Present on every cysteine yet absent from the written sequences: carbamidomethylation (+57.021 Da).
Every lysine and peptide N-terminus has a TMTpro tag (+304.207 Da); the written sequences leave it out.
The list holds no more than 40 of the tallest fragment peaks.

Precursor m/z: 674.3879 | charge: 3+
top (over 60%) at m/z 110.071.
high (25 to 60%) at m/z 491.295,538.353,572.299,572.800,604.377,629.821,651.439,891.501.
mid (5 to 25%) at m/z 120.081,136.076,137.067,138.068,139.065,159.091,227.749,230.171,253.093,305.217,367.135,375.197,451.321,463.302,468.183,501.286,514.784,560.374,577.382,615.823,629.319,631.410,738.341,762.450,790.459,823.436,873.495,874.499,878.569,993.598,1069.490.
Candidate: WIWTHDNIISK [confident, 99%]
Modifications: only the fixed ones
Chemical formula: C83[13C]14H147N19[15N]4O23
Intensity explained: 65%
Protein match: Little elongation complex subunit 1 (ICE1, Q9Y2F5)
Observed mass: 2020.142 Da
Stretches of unproven order: none
Interpreted peaks:
mz,ion
110.07,H immonium
159.09,W immonium
253.09,internal-HD
305.22,tag ion
367.14,internal-HDN
451.32,y_1
463.30,a_1
468.18,internal-THDN
491.30,b_1
514.78,b_5 2+
538.35,y_2
572.30,b_6 2+
604.38,b_2
629.32,b_7 2+
651.44,y_3
762.45,a_3
790.46,b_3
873.50,b_4-H2O
878.57,y_5
891.50,b_4
993.60,y_6

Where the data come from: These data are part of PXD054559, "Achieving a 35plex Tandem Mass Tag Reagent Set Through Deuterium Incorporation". The sample derives from Homo sapiens. Digested with trypsin. Ions fragmented via HCD.